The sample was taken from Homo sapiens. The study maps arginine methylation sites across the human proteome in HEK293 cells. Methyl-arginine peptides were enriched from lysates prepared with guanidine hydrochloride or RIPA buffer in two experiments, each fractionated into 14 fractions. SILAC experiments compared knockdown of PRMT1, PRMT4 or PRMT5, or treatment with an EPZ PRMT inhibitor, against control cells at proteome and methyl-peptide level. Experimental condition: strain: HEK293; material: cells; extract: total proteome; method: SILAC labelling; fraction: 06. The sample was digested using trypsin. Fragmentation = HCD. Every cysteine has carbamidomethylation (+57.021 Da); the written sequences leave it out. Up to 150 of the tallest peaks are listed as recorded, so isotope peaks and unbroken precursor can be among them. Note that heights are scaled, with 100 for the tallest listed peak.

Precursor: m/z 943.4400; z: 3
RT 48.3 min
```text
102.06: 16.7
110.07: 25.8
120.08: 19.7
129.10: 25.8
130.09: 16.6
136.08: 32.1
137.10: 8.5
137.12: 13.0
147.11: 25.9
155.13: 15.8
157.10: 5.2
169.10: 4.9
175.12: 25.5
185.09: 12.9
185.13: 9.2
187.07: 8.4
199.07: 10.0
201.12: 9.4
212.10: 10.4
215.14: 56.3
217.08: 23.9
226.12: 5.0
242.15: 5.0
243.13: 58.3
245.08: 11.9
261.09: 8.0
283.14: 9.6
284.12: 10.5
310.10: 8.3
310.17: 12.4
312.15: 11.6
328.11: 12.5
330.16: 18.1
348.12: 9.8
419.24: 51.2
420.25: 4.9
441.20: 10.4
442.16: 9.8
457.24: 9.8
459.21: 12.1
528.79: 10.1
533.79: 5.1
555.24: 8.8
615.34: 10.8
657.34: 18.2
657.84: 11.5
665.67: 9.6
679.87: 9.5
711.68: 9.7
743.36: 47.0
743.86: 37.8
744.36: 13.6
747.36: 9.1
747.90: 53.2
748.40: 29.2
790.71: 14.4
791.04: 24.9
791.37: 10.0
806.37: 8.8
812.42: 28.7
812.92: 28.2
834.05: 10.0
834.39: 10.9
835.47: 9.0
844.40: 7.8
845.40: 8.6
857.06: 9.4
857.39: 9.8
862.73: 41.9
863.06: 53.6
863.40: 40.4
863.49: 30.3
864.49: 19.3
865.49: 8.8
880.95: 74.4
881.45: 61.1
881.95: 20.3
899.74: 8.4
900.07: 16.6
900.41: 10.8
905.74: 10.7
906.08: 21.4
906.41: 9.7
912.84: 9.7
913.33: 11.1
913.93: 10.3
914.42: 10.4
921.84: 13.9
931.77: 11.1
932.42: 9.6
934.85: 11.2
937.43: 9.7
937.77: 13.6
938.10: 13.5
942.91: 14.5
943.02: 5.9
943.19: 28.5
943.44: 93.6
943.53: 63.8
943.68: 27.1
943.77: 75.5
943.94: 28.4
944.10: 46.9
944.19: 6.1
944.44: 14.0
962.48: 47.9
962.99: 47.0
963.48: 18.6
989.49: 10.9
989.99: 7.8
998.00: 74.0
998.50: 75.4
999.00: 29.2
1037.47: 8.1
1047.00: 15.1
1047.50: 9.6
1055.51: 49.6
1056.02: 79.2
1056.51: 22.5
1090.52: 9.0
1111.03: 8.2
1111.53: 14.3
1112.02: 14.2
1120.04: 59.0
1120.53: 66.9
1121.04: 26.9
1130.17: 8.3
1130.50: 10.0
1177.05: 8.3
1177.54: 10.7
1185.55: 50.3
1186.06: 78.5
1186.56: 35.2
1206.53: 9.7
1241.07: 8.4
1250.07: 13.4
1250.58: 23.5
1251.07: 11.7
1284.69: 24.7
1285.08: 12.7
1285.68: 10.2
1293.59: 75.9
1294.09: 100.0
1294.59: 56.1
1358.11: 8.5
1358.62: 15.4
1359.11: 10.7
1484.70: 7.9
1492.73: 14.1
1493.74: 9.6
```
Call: LESEMEDAYHEHQANLLRQDLMR
Estimated confidence: 0.99
Alternative assignments: none found
Molecular formula: C118H186N36O41S2; Precursor error: -1.3 ppm; Explained intensity: 68%; Bonds covered: 14 of 22; Species: Homo sapiens
Assignments: y1 +R at 175.12; y3 +LM at 419.24; y10 2+ at 615.34; y12 2+ +HQ at 747.90; y13 2+ +E at 812.42; y14 2+ +H at 880.95; y15 2+ +Y at 962.48; y16 2+ +A at 998.00; y17 2+ +D at 1055.51; y18 2+ +E at 1120.04; y19 2+ +M at 1185.55; y20 2+ +E at 1250.07; y21 2+ +S at 1293.59; y21 3+ at 862.73; y22 2+ +E at 1358.11; y22 3+ at 905.74; b2 +LE at 243.13; b3 +S at 330.16; b4 +E at 459.21; y16-NH3 2+ at 989.49; y17-NH3 2+ at 1047.00; y18-H2O 2+ at 1111.03; y19-NH3 2+ at 1177.05; y20-H2O 2+ at 1241.07; y21-NH3 2+ at 1285.08; b3-H2O at 312.15; b4-H2O at 441.20; a2 at 215.14; p-H2O 3+ at 937.43; p 3+ at 943.44; internal DA at 187.07; internal ES-H2O at 199.07; internal ES at 217.08; internal ED at 245.08; internal EM at 261.09; internal SEM at 348.12; immonium E at 102.06; immonium H at 110.07; immonium Y at 136.08; y3 iso1 at 420.25; y12 2+ iso1 at 748.40; y13 2+ iso1 at 812.92; y21 3+ iso1 at 863.06; y21 3+ iso2 at 863.40; y14 2+ iso1 at 881.45; y14 2+ iso2 at 881.95; y22 3+ iso1 at 906.08; y22 3+ iso2 at 906.41; p-H2O 3+ iso1 at 937.77; p-H2O 3+ iso2 at 938.10; p 3+ iso1 at 943.77; p 3+ iso2 at 944.10; p 3+ iso3 at 944.44; y15 2+ iso1 at 962.99; y15 2+ iso2 at 963.48; y16-NH3 2+ iso1 at 989.99; y16 2+ iso1 at 998.50; y16 2+ iso2 at 999.00; y17-NH3 2+ iso1 at 1047.50; y17 2+ iso1 at 1056.02; y17 2+ iso2 at 1056.51; y18-H2O 2+ iso1 at 1111.53; y18 2+ iso1 at 1120.53; y18 2+ iso2 at 1121.04; y19 2+ iso1 at 1186.06; y19 2+ iso2 at 1186.56; y20 2+ iso1 at 1250.58; y20 2+ iso2 at 1251.07; y21 2+ iso1 at 1294.09; y21 2+ iso2 at 1294.59; y22 2+ iso1 at 1358.62; y22 2+ iso2 at 1359.11